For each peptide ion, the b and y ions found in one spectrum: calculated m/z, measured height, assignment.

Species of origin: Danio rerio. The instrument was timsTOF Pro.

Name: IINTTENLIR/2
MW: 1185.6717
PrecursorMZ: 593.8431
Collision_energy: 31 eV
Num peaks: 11
227.175 51 b2
341.218 54 b3
401.287 51 y3
442.266 28 b4
515.330 52 y4
644.373 44 y5
672.356 94 b6
745.420 84 y6
846.468 44 y7
960.511 100 y8
1073.595 45 y9

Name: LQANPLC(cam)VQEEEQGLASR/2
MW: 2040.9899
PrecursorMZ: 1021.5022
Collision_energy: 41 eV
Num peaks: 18
242.150 78 b2
262.151 36 y2
313.187 16 b3
333.188 98 y3
427.230 100 b4
446.272 55 y4
503.294 37 y5
524.283 8 b5
631.352 8 y6
637.367 25 b6
760.395 18 y7
797.397 17 b7
896.466 8 b8
1018.480 15 y9
1024.524 38 b9
1146.539 19 y10
1153.567 22 b10
1615.774 8 y14

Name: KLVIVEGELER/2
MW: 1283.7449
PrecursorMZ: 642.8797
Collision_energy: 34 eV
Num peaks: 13
242.186 55 b2
341.255 98 b3
417.246 34 y3
454.339 34 b4
546.288 64 y4
553.407 66 b5
603.310 100 y5
682.450 53 b6
732.352 24 y6
831.421 45 y7
944.505 32 y8
1043.573 11 y9
1156.657 9 y10

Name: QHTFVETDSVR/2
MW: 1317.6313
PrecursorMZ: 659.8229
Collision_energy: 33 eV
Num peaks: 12
266.125 100 b2
274.187 39 y2
361.219 52 y3
367.172 36 b3
476.246 8 y4
514.241 20 b4
577.294 33 y5
613.309 14 b5
706.337 68 y6
805.405 67 y7
952.473 7 y8
1053.521 66 y9

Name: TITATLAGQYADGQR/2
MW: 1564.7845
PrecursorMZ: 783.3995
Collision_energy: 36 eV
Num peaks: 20
215.139 11 b2
316.187 54 b3
360.199 66 y3
387.224 30 b4
475.226 66 y4
488.271 65 b5
546.263 30 y5
601.356 54 b6
672.393 65 b7
709.326 100 y6
729.414 22 b8
837.385 43 y7
857.473 34 b9
894.406 74 y8
965.444 56 y9
1020.536 11 b10
1078.528 25 y10
1179.575 50 y11
1250.612 14 y12
1351.660 32 y13

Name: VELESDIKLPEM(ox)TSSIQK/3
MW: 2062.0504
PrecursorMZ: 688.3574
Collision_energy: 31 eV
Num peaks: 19
229.118 70 b2
471.245 69 b4
475.287 94 y4
518.753 53 y9^2
558.277 58 b5
639.342 51 y11^2
663.367 65 y6
673.304 13 b6
695.884 55 y12^2
753.398 100 y13^2
786.388 53 b7
796.914 16 y14^2
861.435 84 y15^2
914.483 12 b8
917.977 13 y16^2
939.445 12 y8
1027.567 12 b9
1036.498 16 y9
1149.582 25 y10

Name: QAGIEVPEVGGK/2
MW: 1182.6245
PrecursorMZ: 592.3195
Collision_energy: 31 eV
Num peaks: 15
257.124 14 b3
261.156 20 y3
360.224 32 y4
370.208 20 b4
489.267 22 y5
499.251 16 b5
586.320 100 y6
598.320 4 b6
685.388 50 y7
695.372 5 b7
814.430 44 y8
923.483 5 b9
927.515 23 y9
984.536 9 y10
1055.573 4 y11

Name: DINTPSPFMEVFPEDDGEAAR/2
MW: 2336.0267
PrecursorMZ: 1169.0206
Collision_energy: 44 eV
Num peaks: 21
229.118 34 b2
317.193 38 y3
343.161 55 b3
444.209 67 b4
446.236 37 y4
503.257 61 y5
541.262 38 b5
618.284 32 y6
628.294 34 b6
725.346 27 b7
733.311 22 y7
862.354 26 y8
872.415 35 b8
959.406 100 y9
1003.455 27 b9
1106.475 31 y10
1132.498 37 b10
1205.543 44 y11
1231.566 34 b11
1334.586 32 y12
1378.635 38 b12

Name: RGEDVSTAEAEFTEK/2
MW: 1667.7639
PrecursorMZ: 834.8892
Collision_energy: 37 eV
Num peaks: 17
276.155 100 y2
377.203 69 y3
458.199 41 b4
524.271 75 y4
557.268 16 b5
644.300 49 b6
653.314 61 y5
724.351 58 y6
745.348 11 b7
816.385 28 b8
853.394 12 y7
924.431 14 y8
945.427 46 b9
1016.464 59 b10
1112.511 54 y10
1145.507 12 b11
1292.575 19 b12

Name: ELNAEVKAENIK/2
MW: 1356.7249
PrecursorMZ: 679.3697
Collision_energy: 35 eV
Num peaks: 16
243.134 19 b2
260.197 42 y2
357.177 64 b3
374.240 49 y3
428.214 20 b4
503.282 54 y4
557.257 25 b5
574.320 100 y5
656.325 24 b6
702.414 78 y6
801.483 51 y7
855.457 24 b8
930.525 62 y8
1001.563 45 y9
1098.543 28 b10
1115.605 21 y10

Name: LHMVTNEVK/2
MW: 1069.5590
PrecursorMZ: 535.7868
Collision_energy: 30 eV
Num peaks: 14
246.181 22 y2
251.150 100 b2
375.224 18 y3
382.191 82 b3
481.259 46 b4
489.267 40 y4
582.307 11 b5
590.314 24 y5
689.383 67 y6
696.350 13 b6
820.423 74 y7
825.392 6 b7
924.461 5 b8
957.482 23 y8

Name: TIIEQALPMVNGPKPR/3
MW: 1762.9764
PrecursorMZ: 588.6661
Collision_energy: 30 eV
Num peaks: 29
215.139 38 b2
272.172 27 y2
277.674 42 y5^2
328.223 10 b3
334.696 58 y6^2
384.230 43 y7^2
400.267 31 y3
449.750 8 y8^2
457.266 18 b4
497.319 29 y4
498.276 100 y9^2
554.341 73 y5
554.818 32 y10^2
585.324 32 b5
590.337 71 y11^2
654.366 44 y12^2
656.361 36 b6
668.384 35 y6
718.888 46 y13^2
767.452 43 y7
769.445 11 b7
775.430 44 y14^2
866.498 8 b8
898.493 49 y8
995.545 72 y9
997.539 49 b9
1108.630 29 y10
1179.667 9 y11
1307.725 8 y12

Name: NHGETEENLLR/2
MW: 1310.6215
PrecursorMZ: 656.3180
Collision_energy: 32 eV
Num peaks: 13
252.109 53 b2
288.203 73 y2
309.131 100 b3
438.173 73 b4
515.330 42 y4
644.373 44 y5
773.415 68 y6
797.306 31 b7
874.463 41 y7
911.349 44 b8
1003.505 37 y8
1024.433 31 b9
1060.527 59 y9

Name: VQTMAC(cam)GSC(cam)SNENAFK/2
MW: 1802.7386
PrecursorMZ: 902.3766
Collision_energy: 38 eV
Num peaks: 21
228.134 70 b2
294.181 24 y2
329.182 66 b3
365.218 55 y3
460.222 25 b4
479.261 72 y4
531.260 100 b5
608.304 20 y5
691.290 22 b6
722.347 25 y6
748.312 13 b7
809.379 32 y7
835.344 49 b8
969.409 11 y8
995.374 23 b9
1056.442 38 y9
1113.463 52 y10
1273.494 11 y11
1344.531 29 y12
1475.571 50 y13
1576.619 22 y14